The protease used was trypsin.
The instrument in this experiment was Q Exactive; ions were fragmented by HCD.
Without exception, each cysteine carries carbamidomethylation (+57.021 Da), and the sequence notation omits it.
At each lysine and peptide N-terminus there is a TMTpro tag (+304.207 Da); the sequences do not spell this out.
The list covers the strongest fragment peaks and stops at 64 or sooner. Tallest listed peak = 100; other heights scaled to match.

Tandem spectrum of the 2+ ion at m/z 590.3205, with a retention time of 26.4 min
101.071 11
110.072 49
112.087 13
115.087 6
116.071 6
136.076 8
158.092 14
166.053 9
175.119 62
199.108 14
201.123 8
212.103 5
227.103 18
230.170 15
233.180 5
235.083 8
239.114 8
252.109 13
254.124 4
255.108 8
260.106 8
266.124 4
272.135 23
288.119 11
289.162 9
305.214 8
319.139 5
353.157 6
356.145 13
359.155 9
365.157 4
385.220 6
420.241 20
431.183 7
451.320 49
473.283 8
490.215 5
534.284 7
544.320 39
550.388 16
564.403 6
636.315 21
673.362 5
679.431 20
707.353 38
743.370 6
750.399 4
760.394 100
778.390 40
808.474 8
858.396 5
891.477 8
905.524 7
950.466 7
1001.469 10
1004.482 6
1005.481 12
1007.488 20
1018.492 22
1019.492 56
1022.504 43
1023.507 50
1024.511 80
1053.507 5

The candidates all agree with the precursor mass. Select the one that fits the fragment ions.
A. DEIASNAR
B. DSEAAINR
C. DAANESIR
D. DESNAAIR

DSEAAINR, labeled B. For the b and y ions, the match counts are 3 for A, 11 for B, 3 for C and 5 for D.

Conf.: 99%
Peaks accounted for: 112.087 = R-NH3 immonium, 158.092 = y1-NH3, 175.119 = y1, 272.135 = y2-NH3, 288.119 = internal-SEA, 289.162 = y2, 305.214 = tag ion, 359.155 = internal-SEAA, 385.220 = y3-NH3, 420.241 = b1, 473.283 = y4, 544.320 = y5, 636.315 = b3, 673.362 = y6, 707.353 = b4, 743.370 = y7-NH3, 750.399 = a5, 760.394 = y7, 778.390 = b5, 891.477 = b6